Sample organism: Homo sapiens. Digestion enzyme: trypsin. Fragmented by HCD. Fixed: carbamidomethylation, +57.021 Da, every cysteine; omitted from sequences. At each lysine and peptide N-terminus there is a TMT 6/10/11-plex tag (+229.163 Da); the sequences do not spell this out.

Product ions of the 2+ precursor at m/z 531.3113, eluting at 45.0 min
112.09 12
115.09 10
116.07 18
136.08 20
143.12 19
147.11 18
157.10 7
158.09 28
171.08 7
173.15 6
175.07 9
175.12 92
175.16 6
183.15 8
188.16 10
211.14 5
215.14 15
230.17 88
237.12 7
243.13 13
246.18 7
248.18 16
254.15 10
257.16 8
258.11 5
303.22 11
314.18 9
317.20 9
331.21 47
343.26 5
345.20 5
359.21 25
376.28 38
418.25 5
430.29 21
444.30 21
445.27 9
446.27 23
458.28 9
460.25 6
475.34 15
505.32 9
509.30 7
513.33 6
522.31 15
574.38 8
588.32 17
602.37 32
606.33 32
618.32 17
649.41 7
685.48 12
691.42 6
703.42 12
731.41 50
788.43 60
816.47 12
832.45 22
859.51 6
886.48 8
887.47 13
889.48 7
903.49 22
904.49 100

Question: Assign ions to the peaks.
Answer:
ion	m/z
y1 +R	175.12
y3 +GV	331.21
y4 +E	460.25
y6 +SA	618.32
b2 +TI	444.30
b4 +SA	602.37
b5 +E	731.41
b6 +G	788.43
y1-NH3	158.09
y2-NH3	257.16
y3-NH3	314.18
b3-H2O	513.33
a1	303.22
a4	574.38
a5	703.42
precursor-H2O^2+	522.31
int. AEG	258.11
immonium R-NH3	112.09
whole tag	230.17

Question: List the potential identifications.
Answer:
- TISAEGVR (95%)

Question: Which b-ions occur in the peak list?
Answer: b2, b4, b5 and b6.

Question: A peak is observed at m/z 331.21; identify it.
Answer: The signal at m/z 331.21 is annotated y3: the last 3 residues (GVR), charge 1+.